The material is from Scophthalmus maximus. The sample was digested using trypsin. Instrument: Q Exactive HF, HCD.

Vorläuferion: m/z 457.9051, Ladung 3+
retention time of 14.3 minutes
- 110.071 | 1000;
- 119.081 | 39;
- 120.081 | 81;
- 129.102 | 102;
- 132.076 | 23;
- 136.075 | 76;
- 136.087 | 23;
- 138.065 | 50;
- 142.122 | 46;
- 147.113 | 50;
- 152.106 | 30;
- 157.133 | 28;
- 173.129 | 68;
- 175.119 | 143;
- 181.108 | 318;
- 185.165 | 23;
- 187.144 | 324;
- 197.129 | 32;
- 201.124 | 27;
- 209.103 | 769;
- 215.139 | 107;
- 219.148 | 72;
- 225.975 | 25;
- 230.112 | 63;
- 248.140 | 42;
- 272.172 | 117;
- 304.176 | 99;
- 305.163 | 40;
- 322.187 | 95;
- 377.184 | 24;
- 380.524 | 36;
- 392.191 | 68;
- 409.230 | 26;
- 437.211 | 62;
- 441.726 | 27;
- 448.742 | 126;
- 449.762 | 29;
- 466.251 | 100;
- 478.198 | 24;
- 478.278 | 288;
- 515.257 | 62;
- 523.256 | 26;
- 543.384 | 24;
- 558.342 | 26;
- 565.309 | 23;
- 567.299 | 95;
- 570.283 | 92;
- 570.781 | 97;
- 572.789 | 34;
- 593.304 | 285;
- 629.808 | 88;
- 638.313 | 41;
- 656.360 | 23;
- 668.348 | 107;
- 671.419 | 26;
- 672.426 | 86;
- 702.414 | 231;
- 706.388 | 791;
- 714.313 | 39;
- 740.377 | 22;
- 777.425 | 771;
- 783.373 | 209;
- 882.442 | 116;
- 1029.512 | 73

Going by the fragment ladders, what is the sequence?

Neutral precursor mass: 1370.693 Da, from m/z 457.9051 at charge 3+.

Start at 19.018 (water plus a proton) and follow the y series from the C-terminus:
y1 175.119: +156.101 = R
y2 272.172: +97.053 = P
y3 409.230: +137.058 = H
y4 466.251: +57.021 = G
y5 567.299: +101.048 = T
y6 668.348: +101.049 = T
y7 783.373: +115.025 = D
y8 882.442: +99.069 = V
y9 1029.512: +147.070 = F
Mass difference, last y ion to MH+: 342.19 = a gap consistent with R + W

Sequence with mass gaps: <gap 342.19>FVDTTGHPR.

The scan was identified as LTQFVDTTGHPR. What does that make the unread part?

The gap of 342.19 is LTQ, calculated 342.190.
Peptide mass: 1370.694 Da (calculated).

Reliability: almost certain
Matched peaks: y_1 = 175.119, y_2 = 272.172, y_3 = 409.230, y_4 = 466.251, y_5 = 567.299, y_6 = 668.348, y_7 = 783.373, y_7++ = 392.191, y_8 = 882.442, y_8++ = 441.726, y_9 = 1029.512, y_9++ = 515.257, y_11++ = 629.808, b_2 = 215.139, y_10-H2O++ = 570.283, y_10-NH3++ = 570.781, b_2-H2O = 197.129, a_2 = 187.144, int TQF = 377.184, imm(H) = 110.071, imm(F) = 120.081
Probably co-isolated: HAIDGVFR/2 at m/z 457.74, with b_2 = 209.103, b_3 = 322.187, b_4 = 437.211, y_4 = 478.278, b_6 = 593.304, y_6 = 706.388, b_7 = 740.377, y_7 = 777.425